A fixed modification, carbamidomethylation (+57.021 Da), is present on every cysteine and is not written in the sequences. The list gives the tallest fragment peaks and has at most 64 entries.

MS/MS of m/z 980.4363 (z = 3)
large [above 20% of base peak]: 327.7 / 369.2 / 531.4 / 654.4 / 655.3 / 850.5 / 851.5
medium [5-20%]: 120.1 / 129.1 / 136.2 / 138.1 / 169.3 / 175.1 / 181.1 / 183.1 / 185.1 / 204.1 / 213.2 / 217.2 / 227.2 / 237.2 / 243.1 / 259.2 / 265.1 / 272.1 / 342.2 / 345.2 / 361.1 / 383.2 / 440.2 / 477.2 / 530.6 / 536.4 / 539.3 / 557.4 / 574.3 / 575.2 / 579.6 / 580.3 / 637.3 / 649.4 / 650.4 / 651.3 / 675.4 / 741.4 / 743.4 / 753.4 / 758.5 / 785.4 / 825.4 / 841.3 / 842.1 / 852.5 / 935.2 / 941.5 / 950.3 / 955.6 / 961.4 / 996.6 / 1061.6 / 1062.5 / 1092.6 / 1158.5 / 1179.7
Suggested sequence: no confident match

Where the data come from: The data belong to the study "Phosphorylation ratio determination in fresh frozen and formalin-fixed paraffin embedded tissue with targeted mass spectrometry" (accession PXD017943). Sample from Homo sapiens. Sample conditions: material: fresh frozen brain tissue; clinical group: normal brain. The experiment used Orbitrap Fusion Lumos as its mass spectrometer. Expect fragment mass errors of up to 0.5 m/z.